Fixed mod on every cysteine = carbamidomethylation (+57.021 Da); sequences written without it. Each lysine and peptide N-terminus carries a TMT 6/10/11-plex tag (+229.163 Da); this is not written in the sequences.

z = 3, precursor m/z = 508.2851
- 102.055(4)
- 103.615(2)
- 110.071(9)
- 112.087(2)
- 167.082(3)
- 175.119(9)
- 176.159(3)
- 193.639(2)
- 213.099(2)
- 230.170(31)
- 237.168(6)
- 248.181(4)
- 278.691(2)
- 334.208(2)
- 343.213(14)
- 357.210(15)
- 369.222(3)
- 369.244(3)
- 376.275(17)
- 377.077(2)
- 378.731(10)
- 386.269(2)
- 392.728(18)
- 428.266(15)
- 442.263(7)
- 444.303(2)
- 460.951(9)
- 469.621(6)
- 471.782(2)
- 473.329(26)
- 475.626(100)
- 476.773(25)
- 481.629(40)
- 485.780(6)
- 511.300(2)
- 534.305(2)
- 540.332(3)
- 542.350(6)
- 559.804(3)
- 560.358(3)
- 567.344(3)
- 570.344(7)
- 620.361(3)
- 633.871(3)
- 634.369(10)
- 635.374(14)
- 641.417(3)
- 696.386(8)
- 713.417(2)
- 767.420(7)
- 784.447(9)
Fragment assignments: 475.626 precursor-H3PO4+++; 230.170 tag ion; 473.329 y(2); 476.773 b(7)-H3PO4++; 392.728 b(5)++; 376.275 y(1); 357.210 b(4)++; 784.447 b(5); 696.386 b(4)-NH3; 442.263 b(6)++; 767.420 b(5)-NH3; 542.350 y(3)-H3PO4; 237.168 y(2)++; 102.055 immonium E; 641.417 y(4)-H3PO4; 567.344 b(3)-NH3; 386.269 b(1); 193.639 b(1)++; 713.417 b(4); 112.087 immonium R-NH3
Sequence: RPTEAVS(+79.97)PK (confident)
Modifications: phosphorylation on S7; Elemental formula: C58[13C]8H114N15[15N]2O21P; Intensity explained: 59%; Bonds covered: 6 of 8; From protein: Serine and arginine-rich splicing factor 11 (Srsf11, E9Q6E5); Organism: Mus musculus; Residues whose order the peaks leave open: P2-E4

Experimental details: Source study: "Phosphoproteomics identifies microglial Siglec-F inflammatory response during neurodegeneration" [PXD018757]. The specimen is from Mus musculus. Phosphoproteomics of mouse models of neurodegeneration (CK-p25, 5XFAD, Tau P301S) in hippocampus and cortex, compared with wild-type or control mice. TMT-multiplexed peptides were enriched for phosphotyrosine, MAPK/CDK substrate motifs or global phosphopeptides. Recorded for this sample: method: TMT labelled, phosphopeptide enrichment, LC-MS/MS. Enzymatic digestion was performed using trypsin. Precursor fragmentation: HCD.